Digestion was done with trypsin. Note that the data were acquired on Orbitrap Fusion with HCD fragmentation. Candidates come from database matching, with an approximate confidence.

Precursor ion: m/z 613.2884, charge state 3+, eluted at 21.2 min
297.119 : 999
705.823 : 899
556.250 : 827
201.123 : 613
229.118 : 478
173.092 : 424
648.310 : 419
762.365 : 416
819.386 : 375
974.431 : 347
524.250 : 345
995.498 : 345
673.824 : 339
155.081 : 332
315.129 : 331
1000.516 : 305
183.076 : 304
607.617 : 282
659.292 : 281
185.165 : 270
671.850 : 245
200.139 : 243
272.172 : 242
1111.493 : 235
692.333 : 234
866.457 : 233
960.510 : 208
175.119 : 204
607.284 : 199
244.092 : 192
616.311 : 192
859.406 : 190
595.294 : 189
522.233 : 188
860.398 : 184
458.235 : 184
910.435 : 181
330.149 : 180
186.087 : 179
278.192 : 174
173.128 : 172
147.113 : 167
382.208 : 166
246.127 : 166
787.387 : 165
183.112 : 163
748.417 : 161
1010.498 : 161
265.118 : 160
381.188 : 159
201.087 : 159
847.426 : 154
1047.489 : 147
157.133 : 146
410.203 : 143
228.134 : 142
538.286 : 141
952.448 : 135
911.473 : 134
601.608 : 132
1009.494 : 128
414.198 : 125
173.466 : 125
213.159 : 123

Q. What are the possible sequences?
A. EQGLDAIHDTVHEM[Oxidation]AR
Confidence: high

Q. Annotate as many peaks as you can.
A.
  297.119 b3-18
  705.823 y12^2+
  556.250 y9^2+
  648.310 y11^2+
  762.365 y13^2+
  974.431 y8
  524.250 y9-64^2+
  673.824 y12-64^2+
  315.129 b3
  607.617 parent-17^3+
  659.292 y5
  1111.493 y9
  175.119 y1
  607.284 parent-18^3+
  616.311 y11-64^2+
  859.406 y7
  595.294 y5-64
  522.233 y4
  458.235 y4-64
  910.435 y8-64
  330.149 y5^2+
  1047.489 y9-64
  410.203 b4-18
  414.198 int. QGLD